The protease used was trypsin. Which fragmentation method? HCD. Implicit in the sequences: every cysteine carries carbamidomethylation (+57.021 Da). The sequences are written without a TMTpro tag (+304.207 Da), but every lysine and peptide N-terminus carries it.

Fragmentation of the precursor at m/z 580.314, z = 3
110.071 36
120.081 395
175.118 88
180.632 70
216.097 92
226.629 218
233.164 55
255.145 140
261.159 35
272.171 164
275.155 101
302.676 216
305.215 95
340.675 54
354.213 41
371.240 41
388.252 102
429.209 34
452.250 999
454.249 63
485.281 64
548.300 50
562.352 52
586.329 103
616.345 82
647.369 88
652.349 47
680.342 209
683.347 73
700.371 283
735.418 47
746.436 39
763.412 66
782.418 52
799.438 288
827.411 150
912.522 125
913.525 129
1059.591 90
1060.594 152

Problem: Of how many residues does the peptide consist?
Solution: The peptide is 12 residues long.

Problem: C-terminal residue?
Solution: R, arginine.

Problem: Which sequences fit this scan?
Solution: M[Oxidation]PMFIVNTNVPR
Reliability: almost certain

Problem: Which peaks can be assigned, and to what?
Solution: 120.081 = imm(F), 175.118 = y1, 216.097 = internal-NT, 233.164 = internal-FI-28, 255.145 = y2-17, 261.159 = internal-FI, 272.171 = y2, 305.215 = intact tag, 354.213 = y3-17, 371.240 = y3, 429.209 = internal-VNTN, 452.250 = b1, 485.281 = y4, 586.329 = y5, 616.345 = b3-64, 652.349 = a3, 680.342 = b3, 683.347 = y6-17, 700.371 = y6, 763.412 = b4-64, 782.418 = y7-17, 799.438 = y7, 827.411 = b4, 912.522 = y8, 913.525 = y8+i, 1059.591 = y9

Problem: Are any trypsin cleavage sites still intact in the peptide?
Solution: No, none.

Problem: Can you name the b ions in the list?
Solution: b1, b3 and b4.

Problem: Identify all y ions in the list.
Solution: y1, y2, y3, y4, y5, y6, y7, y8 and y9.

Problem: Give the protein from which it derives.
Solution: Macrophage migration inhibitory factor (MIF, P14174), residues 1 to 12.